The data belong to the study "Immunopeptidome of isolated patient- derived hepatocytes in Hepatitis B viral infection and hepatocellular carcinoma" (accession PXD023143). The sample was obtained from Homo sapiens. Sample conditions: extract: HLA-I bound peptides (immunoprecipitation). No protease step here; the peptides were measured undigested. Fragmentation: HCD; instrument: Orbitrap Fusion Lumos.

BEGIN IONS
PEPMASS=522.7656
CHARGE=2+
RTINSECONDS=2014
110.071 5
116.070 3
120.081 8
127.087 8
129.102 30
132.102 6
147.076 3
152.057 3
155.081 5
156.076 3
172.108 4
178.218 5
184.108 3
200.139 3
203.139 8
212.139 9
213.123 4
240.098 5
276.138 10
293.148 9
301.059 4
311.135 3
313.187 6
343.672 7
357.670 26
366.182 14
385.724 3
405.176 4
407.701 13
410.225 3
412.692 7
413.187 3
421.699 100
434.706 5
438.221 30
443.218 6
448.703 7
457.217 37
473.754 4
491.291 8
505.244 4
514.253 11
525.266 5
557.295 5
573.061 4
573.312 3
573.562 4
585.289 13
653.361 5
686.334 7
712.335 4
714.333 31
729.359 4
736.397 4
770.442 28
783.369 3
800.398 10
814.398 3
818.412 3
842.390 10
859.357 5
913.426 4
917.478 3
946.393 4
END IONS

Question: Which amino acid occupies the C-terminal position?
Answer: The residue is leucine or isoleucine (L/I).

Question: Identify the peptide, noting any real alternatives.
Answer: RSGHFEQAI (very likely, 95%)

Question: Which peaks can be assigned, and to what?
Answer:
b7++	421.70
b8++	457.22
b6	714.33
b4	438.22
b6++	357.67
b5	585.29
parent-NH3++	514.25
b7	842.39
b5++	293.15
y2	203.14
immonium F	120.08
b7-H2O++	412.69
a6	686.33
b8-NH3++	448.70
y4-NH3	443.22
y3-H2O	313.19
y1	132.10
immonium H	110.07
a5	557.30
b8	913.43
internal FEQ	405.18
a7	814.40
b7-NH3++	413.19
a4	410.23

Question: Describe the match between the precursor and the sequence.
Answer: Calculated m/z 522.7647 implies an error of +1.7 ppm.

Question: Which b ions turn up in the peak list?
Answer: b4, b5, b6, b7 and b8.

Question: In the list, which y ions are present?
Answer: y1 and y2.